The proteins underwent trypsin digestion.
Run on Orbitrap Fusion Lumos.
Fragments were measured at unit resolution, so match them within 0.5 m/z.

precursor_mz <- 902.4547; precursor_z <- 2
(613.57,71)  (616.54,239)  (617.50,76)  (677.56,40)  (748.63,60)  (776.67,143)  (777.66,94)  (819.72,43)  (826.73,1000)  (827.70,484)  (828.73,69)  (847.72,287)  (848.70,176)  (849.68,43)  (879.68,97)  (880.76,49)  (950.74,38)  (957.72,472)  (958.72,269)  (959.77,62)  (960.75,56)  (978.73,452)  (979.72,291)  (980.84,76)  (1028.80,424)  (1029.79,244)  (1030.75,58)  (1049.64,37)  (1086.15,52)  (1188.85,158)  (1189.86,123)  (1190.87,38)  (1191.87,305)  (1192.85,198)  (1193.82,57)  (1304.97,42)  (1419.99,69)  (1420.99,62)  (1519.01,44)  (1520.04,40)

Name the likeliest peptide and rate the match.
1. VWVDLYAMPLPEADGK, 99%

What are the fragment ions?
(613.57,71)[b5]  (616.54,239)[y6]  (617.50,76)[y6 iso1]  (677.56,40)[n/a]  (748.63,60)[a6]  (776.67,143)[b6]  (777.66,94)[n/a]  (819.72,43)[a7]  (826.73,1000)[y8]  (827.70,484)[y8 iso1]  (828.73,69)[n/a]  (847.72,287)[b7]  (848.70,176)[b7 iso1]  (849.68,43)[n/a]  (879.68,97)[n/a]  (880.76,49)[n/a]  (950.74,38)[a8]  (957.72,472)[y9]  (958.72,269)[y9 iso1]  (959.77,62)[n/a]  (960.75,56)[n/a]  (978.73,452)[b8]  (979.72,291)[b8 iso1]  (980.84,76)[n/a]  (1028.80,424)[y10]  (1029.79,244)[y10 iso1]  (1030.75,58)[n/a]  (1049.64,37)[n/a]  (1086.15,52)[n/a]  (1188.85,158)[b10]  (1189.86,123)[b10 iso1]  (1190.87,38)[n/a]  (1191.87,305)[y11]  (1192.85,198)[y11 iso1]  (1193.82,57)[n/a]  (1304.97,42)[y12]  (1419.99,69)[y13]  (1420.99,62)[y13 iso1]  (1519.01,44)[y14]  (1520.04,40)[y14 iso1]

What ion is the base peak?
Peak m/z 826.73 -> y8: the last 8 residues (PLPEADGK), charge 1+.